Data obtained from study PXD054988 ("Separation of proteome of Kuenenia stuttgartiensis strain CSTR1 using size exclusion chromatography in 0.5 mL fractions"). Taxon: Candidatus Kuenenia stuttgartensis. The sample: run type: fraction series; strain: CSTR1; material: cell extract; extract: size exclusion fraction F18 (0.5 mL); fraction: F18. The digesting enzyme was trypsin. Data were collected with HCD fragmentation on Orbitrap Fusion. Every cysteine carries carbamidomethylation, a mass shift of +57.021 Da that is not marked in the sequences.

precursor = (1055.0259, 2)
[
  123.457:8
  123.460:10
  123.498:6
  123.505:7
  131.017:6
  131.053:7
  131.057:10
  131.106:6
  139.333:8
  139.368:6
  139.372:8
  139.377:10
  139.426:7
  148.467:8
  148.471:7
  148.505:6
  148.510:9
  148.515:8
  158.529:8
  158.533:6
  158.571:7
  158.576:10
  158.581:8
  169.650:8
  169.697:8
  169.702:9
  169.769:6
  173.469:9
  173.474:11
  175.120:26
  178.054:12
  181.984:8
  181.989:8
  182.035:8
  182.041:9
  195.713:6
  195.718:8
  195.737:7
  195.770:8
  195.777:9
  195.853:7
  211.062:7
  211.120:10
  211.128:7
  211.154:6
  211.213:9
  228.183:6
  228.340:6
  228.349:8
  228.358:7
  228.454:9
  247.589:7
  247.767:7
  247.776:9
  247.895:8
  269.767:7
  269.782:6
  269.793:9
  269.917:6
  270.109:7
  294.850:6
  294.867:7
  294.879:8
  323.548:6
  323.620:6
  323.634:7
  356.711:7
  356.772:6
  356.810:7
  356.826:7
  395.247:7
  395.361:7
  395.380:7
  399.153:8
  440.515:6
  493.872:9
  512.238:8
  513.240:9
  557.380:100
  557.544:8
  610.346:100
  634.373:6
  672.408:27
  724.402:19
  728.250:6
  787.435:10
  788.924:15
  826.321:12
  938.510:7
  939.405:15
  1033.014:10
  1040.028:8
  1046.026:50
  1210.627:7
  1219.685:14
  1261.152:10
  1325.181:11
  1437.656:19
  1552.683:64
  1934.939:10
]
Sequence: SSTQEELDYLRDDLGLVR [fairly confident, 90%]
Modified residues: none; Molecular formula: C89H145N25O34; Precursor mass error: -0.6 ppm; Intensity explained: 40%; Backbone bonds with an ion: 7 of 17; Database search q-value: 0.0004; Order not fixed by the main ion series: S1-E5, L7-D8, Y9-R11, L14-V17
Fragment matches:
m/z 175.12: y1+
m/z 557.38: y5+
m/z 672.41: y6+
m/z 787.44: y7+
m/z 1219.69: y10+
m/z 610.35: y10++
m/z 724.40: y12++
m/z 788.92: y13++
m/z 1437.66: b12+
m/z 1552.68: b13+
m/z 1934.94: b17+
m/z 1046.03: prec-H2O++